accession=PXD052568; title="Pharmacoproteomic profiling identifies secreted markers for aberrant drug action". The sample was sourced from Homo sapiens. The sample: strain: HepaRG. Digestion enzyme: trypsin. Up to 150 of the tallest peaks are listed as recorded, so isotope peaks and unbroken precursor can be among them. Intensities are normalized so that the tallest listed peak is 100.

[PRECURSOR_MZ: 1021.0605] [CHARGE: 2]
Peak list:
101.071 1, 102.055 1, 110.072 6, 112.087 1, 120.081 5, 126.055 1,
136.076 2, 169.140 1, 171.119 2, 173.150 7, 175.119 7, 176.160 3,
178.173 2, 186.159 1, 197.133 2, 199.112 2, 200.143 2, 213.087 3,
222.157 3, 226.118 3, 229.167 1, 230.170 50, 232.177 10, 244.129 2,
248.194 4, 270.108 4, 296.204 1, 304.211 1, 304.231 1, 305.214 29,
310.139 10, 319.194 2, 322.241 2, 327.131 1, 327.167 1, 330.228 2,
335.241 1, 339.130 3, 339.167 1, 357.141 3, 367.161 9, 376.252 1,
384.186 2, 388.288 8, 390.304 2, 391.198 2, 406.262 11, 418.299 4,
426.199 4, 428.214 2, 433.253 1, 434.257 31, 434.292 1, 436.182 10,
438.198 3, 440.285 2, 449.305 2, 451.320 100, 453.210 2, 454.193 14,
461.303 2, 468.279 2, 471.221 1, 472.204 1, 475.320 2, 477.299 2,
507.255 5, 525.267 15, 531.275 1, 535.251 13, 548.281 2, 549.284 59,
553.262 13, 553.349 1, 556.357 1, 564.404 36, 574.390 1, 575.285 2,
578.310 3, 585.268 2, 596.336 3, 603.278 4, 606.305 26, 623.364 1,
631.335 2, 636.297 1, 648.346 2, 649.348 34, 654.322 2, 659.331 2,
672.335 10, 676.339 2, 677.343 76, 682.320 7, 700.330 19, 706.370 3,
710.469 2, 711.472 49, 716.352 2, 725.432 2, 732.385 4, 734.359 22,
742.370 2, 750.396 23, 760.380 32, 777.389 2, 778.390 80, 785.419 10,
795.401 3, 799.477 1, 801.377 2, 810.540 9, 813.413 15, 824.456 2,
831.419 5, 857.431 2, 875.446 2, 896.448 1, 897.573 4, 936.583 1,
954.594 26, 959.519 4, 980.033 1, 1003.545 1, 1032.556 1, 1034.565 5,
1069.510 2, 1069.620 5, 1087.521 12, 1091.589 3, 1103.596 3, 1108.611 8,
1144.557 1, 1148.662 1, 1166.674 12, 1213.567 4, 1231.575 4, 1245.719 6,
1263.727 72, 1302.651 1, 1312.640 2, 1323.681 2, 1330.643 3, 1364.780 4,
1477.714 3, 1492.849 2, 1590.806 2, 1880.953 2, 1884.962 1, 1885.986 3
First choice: [TMTpro]-EDGATPPDGSVFIK[TMTpro] - very high
Molecular formula: C79[13C]14H147N17[15N]4O29 | Calculated monoisotopic mass: 2040.1025 Da | Intensity explained: 69% | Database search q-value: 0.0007 | Organism: Homo sapiens
Explained peaks:
102.055	immonium E
120.081	immonium F
213.087	int PD
226.118	int GSV-H2O
244.129	int GSV
270.108	int PDG
305.214	tag ion
310.139	int PPD
327.167	int GATP
357.141	int PDGS
367.161	int PPDG
391.198	int GSVF
406.262	a1
434.257	b1
434.292	y1-NH3
451.320	y1
454.193	int PPDGS
531.275	b2-H2O
549.284	b2
553.262	int PPDGSV
564.404	y2
578.310	a3
603.278	int PDGSVF
606.305	b3
623.364	y9-H2O²⁺
649.348	a4
659.331	b4-H2O
677.343	b4
711.472	y3
750.396	a5
760.380	b5-H2O
778.390	b5
810.540	y4
857.431	b6-H2O
875.446	b6
897.573	y5
936.583	y6-H2O
954.594	y6
1069.510	b8-H2O
1069.620	y7
1087.521	b8
1148.662	y8-H2O
1166.674	y8
1213.567	b10-H2O
1231.575	b10
1245.719	y9-H2O
1263.727	y9
1302.651	a11
1312.640	b11-H2O
1330.643	b11
1364.780	y10
1477.714	b12
1590.806	b13